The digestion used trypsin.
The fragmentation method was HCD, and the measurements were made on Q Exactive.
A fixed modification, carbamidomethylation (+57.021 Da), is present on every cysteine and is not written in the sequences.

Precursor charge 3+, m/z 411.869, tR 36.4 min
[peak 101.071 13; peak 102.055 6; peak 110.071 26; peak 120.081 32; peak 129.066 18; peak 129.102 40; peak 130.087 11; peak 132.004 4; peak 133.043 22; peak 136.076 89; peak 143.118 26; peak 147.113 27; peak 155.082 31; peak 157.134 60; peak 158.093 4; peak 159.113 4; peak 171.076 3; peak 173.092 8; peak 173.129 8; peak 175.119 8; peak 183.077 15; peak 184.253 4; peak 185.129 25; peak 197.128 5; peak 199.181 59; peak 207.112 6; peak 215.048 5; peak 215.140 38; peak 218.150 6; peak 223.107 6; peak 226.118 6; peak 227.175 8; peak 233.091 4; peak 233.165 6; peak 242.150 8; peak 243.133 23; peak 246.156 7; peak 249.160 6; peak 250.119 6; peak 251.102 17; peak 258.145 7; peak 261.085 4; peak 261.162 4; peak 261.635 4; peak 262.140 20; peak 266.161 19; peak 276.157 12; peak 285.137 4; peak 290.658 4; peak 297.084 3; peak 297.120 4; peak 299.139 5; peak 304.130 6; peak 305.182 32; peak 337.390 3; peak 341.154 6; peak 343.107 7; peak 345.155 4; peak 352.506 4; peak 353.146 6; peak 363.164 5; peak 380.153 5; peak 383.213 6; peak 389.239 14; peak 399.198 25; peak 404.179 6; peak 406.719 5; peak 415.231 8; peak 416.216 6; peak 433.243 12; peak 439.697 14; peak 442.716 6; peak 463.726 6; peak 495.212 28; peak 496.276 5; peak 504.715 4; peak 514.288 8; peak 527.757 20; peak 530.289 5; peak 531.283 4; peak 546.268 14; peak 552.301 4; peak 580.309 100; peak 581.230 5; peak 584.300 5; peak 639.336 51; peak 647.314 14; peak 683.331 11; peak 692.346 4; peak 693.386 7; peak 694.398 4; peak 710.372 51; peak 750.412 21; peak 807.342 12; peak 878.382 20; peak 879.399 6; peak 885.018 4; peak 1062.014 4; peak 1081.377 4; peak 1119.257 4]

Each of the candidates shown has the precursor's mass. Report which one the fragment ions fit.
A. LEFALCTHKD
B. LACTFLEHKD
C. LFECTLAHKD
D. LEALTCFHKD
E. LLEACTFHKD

E, LLEACTFHKD.

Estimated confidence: almost certain
Peak labels: y2 = 262.140; y3 = 399.198; y4 = 546.268; y5 = 647.314; y6 = 807.342; y6²⁺ = 404.179; y7 = 878.382; y7²⁺ = 439.697; b2 = 227.175; y8-H2O²⁺ = 495.212; a2 = 199.181; imm. E = 102.055; imm. H = 110.071; imm. F = 120.081; imm. C(cam) = 133.043
Likely interfering peptide: AGIFQSAK [z=2] - b2 = 129.066; y1 = 147.113; y2 = 218.150; b3 = 242.150; y3 = 305.182; y4 = 433.243; y5 = 580.309; y7 = 750.412